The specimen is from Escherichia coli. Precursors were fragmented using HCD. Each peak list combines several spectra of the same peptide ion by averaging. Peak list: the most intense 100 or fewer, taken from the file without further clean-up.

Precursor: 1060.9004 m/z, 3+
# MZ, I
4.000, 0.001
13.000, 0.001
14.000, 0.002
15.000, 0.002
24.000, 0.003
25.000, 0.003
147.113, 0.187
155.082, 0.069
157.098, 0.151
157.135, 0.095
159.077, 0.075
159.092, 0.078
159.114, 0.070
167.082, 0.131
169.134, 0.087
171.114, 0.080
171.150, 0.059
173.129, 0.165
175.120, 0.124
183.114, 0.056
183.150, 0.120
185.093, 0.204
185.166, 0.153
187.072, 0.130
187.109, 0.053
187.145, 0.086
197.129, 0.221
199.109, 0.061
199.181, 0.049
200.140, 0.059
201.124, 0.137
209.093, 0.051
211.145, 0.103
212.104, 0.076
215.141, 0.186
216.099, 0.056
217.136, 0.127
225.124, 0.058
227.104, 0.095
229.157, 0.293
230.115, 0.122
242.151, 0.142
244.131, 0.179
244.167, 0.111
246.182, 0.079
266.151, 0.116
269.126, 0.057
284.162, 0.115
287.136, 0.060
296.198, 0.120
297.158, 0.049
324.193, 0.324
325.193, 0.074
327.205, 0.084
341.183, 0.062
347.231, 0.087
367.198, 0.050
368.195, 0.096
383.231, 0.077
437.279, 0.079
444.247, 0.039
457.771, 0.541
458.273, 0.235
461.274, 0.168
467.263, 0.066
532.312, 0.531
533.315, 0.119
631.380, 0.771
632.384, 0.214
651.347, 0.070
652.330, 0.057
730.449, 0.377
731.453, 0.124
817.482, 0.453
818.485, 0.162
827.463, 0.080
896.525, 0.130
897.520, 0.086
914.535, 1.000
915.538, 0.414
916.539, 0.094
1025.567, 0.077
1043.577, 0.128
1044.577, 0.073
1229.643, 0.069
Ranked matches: {"VALRAM[Oxidation]EAPLRQIVLNC[Carbamidomethyl]GEEPSVVANTVK": 0.90}
Calculated mass: 3179.6795 Da
Explained intensity: 73%
Backbone bonds with an ion: 13 of 28
Order taken from the database: V1-A2, L3-N16, G18-E19
Peak assignments: 147.113 [y1], 246.182 [y2], 347.231 [y3], 461.274 [y4], 532.312 [y5], 631.380 [y6], 730.449 [y7], 817.482 [y8], 914.535 [y9], 457.771 [y9^2], 1043.577 [y10], 1229.643 [y12], 171.114 [b2], 896.525 [b16^2], 229.157 [y2-17], 444.247 [y4-17], 1025.567 [y10-18], 157.098 [internal-PS-28], 159.077 [internal-GE-28], 159.114 [internal-SV-28], 167.082 [internal-PS-18], 173.129 [internal-TV-28], 183.114 [internal-TV-18], 183.150 [internal-PL-28], 185.093 [internal-PS], 187.072 [internal-GE], 187.109 [internal-SV], 199.109 [internal-EP-28], 201.124 [internal-TV], 209.093 [internal-EP-18], 211.145 [internal-PL], 216.099 [internal-NT], 227.104 [internal-EP], 242.151 [internal-QI], 266.151 [internal-PSV-18], 269.126 [internal-ANT-18], 284.162 [internal-PSV], 287.136 [internal-ANT], 327.205 [internal-VLN], 383.231 [internal-PSVV], 458.273 [y9^2 isotope], 533.315 [y5 isotope], 632.384 [y6 isotope], 731.453 [y7 isotope], 818.485 [y8 isotope], 915.538 [y9 isotope], 916.539 [y9 2nd isotope], 1044.577 [y10 isotope]